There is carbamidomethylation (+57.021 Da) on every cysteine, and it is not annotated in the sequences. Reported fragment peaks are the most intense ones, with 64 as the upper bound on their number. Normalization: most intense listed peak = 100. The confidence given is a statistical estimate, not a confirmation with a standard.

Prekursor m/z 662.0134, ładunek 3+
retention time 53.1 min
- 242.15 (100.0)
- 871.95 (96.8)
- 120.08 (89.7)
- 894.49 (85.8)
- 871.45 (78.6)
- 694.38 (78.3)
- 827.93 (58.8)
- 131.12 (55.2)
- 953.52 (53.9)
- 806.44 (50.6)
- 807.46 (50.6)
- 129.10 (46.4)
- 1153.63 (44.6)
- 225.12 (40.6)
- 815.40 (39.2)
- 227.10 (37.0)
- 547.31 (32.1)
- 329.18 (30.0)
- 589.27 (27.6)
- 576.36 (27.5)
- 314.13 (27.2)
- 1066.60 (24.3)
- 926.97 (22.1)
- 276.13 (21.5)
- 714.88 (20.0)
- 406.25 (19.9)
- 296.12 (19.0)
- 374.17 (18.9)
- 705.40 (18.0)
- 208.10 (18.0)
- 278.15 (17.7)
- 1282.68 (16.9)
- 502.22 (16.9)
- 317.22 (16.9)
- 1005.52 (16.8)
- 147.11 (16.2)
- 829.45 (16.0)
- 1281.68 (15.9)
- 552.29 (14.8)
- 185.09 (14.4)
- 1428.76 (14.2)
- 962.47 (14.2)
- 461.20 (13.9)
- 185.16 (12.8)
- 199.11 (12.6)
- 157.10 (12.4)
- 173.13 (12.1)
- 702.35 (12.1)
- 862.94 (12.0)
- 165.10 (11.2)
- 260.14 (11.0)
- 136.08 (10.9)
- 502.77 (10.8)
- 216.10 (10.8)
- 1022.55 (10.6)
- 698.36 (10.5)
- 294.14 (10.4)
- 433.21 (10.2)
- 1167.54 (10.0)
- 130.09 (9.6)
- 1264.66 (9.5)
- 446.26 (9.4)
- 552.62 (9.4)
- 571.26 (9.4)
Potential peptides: {"MKLQ[Deamidated]SPEFQSLFTEGLK": "very likely"}
PTMs: deamidation on Q4
Elemental formula: C90H142N20O28S
Share of listed intensity explained: 39%
Organism: Homo sapiens
Measured neutral mass: 1983.018 Da
Order not shown by the fragments: M1-K2, L3-S5, P6-E7, G15-L16
Peak labels:
147.11: y1 +K
317.22: y3 +GL
446.26: y4 +E
547.31: y5 +T
694.38: y6 +F
807.46: y7 +L
894.49: y8 +S
1022.55: y9 +Q
698.36: y12^2 +PEF
862.94: y15^2 +LQ[Deamidated]S
260.14: b2 +MK
815.40: b7
962.47: b8 +F
129.10: y1-H2O
130.09: y1-NH3
1005.52: y9-NH3
502.77: y9-H2O^2
296.12: int. Q[Deamidated]SP-H2O
314.13: int. Q[Deamidated]SP
329.18: int. QSL
374.17: int. PEF
461.20: int. SPEF
702.35: int. PEFQSL
120.08: Imm-F

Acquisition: Sample: Homo sapiens. Which fragmentation method? HCD.